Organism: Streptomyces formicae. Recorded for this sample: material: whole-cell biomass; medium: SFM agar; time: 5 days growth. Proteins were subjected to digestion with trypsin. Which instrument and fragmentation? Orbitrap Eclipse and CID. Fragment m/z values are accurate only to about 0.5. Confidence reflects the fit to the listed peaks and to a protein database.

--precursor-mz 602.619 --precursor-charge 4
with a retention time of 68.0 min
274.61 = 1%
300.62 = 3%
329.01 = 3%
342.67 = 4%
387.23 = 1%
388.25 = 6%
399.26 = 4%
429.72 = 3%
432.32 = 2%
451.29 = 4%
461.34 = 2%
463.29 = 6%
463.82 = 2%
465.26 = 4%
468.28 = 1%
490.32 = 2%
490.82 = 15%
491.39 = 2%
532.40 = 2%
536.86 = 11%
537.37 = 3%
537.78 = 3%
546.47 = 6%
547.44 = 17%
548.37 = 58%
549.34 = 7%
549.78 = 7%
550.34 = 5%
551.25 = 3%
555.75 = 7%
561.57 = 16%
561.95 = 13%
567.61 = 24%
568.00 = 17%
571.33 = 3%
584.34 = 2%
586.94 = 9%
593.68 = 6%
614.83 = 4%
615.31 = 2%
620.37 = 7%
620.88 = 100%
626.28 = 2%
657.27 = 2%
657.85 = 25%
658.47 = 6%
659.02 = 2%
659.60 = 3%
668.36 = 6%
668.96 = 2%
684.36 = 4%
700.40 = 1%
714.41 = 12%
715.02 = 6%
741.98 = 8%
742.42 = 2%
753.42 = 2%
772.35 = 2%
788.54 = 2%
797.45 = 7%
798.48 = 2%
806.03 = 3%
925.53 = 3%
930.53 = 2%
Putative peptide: [+304.2071]-HEILQM[+15.9949]ELLK[+304.2071]PK[+304.2071] (confidence 0.99)
Chemical formula: C91[13C]21H190N20[15N]6O28S | Intensity explained: 55% | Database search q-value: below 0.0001 | Source protein: Iron-sulfur cluster assembly ATPase protein SufC (KY5_1843c, A0A291Q538) | Residues: 156-167 | Species: Streptomyces formicae | Observed mass: 2406.447 Da | Stretches of unproven order: H1-E2, E7-L8
Annotated peaks:
451.29 → y1
490.82 → y3^2
536.86 → b6^2
547.44 → y4^2
548.37 → y2
549.34 → y2 M+1
571.33 → b2
620.88 → b10^3
657.85 → b8^2
684.36 → b3
714.41 → b9^2
741.98 → y7^2
797.45 → b4
798.48 → b4 M+1
806.03 → y8^2
925.53 → b5